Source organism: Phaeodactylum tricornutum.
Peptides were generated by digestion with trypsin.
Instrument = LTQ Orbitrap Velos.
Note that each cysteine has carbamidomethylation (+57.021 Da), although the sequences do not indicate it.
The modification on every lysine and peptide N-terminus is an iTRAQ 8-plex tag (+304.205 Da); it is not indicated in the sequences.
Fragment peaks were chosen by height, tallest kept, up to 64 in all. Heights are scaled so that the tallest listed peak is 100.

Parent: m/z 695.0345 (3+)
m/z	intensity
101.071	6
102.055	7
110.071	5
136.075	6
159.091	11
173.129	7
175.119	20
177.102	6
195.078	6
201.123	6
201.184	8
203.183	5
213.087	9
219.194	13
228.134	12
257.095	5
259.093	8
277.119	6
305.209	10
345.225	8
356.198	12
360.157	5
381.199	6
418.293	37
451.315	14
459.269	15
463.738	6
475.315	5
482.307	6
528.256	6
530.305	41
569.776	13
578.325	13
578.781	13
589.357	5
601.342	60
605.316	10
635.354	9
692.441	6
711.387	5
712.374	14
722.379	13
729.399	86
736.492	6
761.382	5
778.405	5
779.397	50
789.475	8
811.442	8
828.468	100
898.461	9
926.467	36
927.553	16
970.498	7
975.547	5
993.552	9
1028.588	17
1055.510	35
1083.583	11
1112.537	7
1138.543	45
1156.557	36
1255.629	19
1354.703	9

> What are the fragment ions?
175.12 is y1 +R; 345.23 is y3 +GI; 459.27 is y4 +N; 530.31 is y5 +A; 601.34 is y6 +A; 729.40 is y7 +Q; 828.47 is y8 +V; 927.55 is y9 +V; 1028.59 is y10 +T; 418.29 is b1 +L; 578.33 is b2 +C; 635.35 is b3 +G; 722.38 is b4 +S; 779.40 is b5 +G; 926.47 is b6 +F; 1055.51 is b7 +E; 1156.56 is b8 +T; 1255.63 is b9 +V; 1354.70 is b10 +V; 712.37 is y7-NH3; 811.44 is y8-NH3; 761.38 is b5-H2O; 1138.54 is b8-H2O; 173.13 is int(TV-CO); 201.12 is int(TV); 228.13 is int(VQ); 277.12 is int(FE); 101.07 is imm(Q); 102.06 is imm(E)

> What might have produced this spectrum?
{"LCGSGFETVVQAANGIR": "almost certain, 99%"}

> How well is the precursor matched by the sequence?
The calculated m/z is 695.0351, so the error is -0.9 ppm.

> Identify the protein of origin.
Thiolase N-terminal domain-containing protein (PTTT1_LOCUS10788, A0A8J9X0C4), residues 93 to 109.

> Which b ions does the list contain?
b1, b2, b3, b4, b5, b6, b7, b8, b9 and b10.

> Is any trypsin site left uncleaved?
There are none.